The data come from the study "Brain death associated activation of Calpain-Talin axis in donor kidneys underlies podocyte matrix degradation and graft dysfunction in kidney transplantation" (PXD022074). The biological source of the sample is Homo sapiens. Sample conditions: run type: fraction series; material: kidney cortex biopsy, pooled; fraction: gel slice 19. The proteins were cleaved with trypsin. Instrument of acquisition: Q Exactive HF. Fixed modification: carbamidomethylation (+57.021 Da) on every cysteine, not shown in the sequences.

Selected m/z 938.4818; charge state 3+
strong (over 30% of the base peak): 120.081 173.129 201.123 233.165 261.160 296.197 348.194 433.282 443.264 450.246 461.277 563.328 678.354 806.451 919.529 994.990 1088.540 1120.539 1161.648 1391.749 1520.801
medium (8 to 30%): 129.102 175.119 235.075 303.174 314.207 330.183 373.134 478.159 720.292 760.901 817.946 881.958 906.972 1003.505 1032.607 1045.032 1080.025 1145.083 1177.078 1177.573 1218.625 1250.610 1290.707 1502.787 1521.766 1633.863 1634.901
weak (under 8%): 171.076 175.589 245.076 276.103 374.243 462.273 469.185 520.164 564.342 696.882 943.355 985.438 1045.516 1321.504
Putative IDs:
1. ISIFLSM[Oxidation]QDEIETEEIIKDIFQR [confident, 99%]
Modifications: oxidation on M7
Mass error: +1.1 ppm
Matched intensity: 89%
Bond coverage: 19 of 22
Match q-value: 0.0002
Source protein: 5-formyltetrahydrofolate cyclo-ligase (MTHFS, P49914)
Location: 52-74
Protein's organism: Homo sapiens
Stretches of unproven order: I1-S2, S6-M7, Q8-D9
Peak identities: [(296.197, "b3-H2O"), (806.451, "y6"), (1120.539, "y18^2"), (678.354, "y5"), (233.165, "internal IF-CO"), (201.123, "b2"), (261.160, "internal IF"), (348.194, "internal SIF"), (1088.540, "y18-CH4SO^2"), (120.081, "Imm-F"), (563.328, "y4"), (919.529, "y7"), (1520.801, "y12"), (1391.749, "y11"), (461.277, "b4"), (1161.648, "y9"), (173.129, "a2"), (994.990, "y16-NH3^2"), (443.264, "b4-H2O"), (433.282, "a4"), (450.246, "y3"), (314.207, "b3"), (1032.607, "y8"), (330.183, "internal SIF-H2O"), (303.174, "y2"), (1145.083, "y19-CH4SO^2"), (1290.707, "y10"), (1633.863, "y13"), (1177.573, "y19^2 13C"), (1003.505, "y16^2"), (478.159, "internal SM[Oxidation]QD"), (1250.610, "y20^2"), (881.958, "y14^2"), (235.075, "internal SM[Oxidation]"), (1177.078, "y19^2"), (760.901, "y12^2"), (175.119, "y1"), (1502.787, "y12-H2O"), (373.134, "internal QDE"), (374.243, "internal IFL"), (276.103, "internal M[Oxidation]Q"), (245.076, "internal DE")]